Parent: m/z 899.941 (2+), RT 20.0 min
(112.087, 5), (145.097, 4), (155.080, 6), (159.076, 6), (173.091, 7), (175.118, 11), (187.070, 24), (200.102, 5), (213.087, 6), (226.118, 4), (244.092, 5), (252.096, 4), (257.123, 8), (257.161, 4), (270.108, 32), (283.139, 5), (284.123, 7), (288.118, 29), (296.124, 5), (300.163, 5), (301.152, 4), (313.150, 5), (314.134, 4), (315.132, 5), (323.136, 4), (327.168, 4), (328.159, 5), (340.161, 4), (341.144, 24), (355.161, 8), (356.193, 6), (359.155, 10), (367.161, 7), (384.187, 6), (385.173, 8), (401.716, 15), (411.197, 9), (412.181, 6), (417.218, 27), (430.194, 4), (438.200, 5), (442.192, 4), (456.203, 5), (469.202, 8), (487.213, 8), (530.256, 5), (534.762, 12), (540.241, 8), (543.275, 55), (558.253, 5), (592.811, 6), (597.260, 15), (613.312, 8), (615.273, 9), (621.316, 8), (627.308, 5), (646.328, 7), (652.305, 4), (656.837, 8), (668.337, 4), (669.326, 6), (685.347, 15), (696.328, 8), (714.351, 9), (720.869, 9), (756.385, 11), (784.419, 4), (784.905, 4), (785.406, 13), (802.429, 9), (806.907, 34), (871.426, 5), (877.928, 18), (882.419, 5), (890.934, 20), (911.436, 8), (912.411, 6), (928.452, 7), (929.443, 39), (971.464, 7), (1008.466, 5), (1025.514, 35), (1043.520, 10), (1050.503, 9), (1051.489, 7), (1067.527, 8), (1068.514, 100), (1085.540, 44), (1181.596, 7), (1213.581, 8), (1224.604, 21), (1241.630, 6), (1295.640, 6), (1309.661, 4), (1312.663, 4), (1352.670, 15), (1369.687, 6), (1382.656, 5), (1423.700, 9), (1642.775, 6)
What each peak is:
175.118: y1 +R
417.218: y5
802.429: y9
1085.540: y12 +PGE
543.275: y12++
592.811: y13++ +V
1241.630: y14 +G
621.316: y14++
1312.663: y15 +A
656.837: y15++
1369.687: y16 +G
685.347: y16++
720.869: y17++ +A
756.385: y18++ +A
806.907: y19++ +T
871.426: y20++ +E
187.070: b2 +GE
288.118: b3 +T
359.155: b4 +A
430.194: b5 +A
487.213: b6 +G
558.253: b7 +A
615.273: b8 +G
1382.656: b16
613.312: y7-NH3
784.419: y9-H2O
785.406: y9-NH3
971.464: y11-NH3
1067.527: y12-H2O
534.762: y12-NH3++
1224.604: y14-NH3
1295.640: y15-NH3
1352.670: y16-NH3
1423.700: y17-NH3
270.108: b3-H2O
341.144: b4-H2O
412.181: b5-H2O
469.202: b6-H2O
540.241: b7-H2O
597.260: b8-H2O
696.328: b9-H2O
159.076: a2
530.256: a7
890.934: p-H2O++
145.097: int TA-CO
155.080: int PG
173.091: int TA
200.102: int AAG
257.123: int AGAG
284.123: int PGE
301.152: int TAAG
355.161: int PGEA
112.087: Imm-R-NH3
Call: GETAAGAGVPGEATGRGAGGR (high, 99%)
Modified residues: none
Explained intensity: 59%
Bond coverage: 12 of 20
Neutral mass: 1797.867 Da
Residues the ladder does not order: P10-E12, A13-R16, G17-G20

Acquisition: Sample details: run type: standard. MS2 fragmentation method: HCD. These are synthetic peptides, not a digest.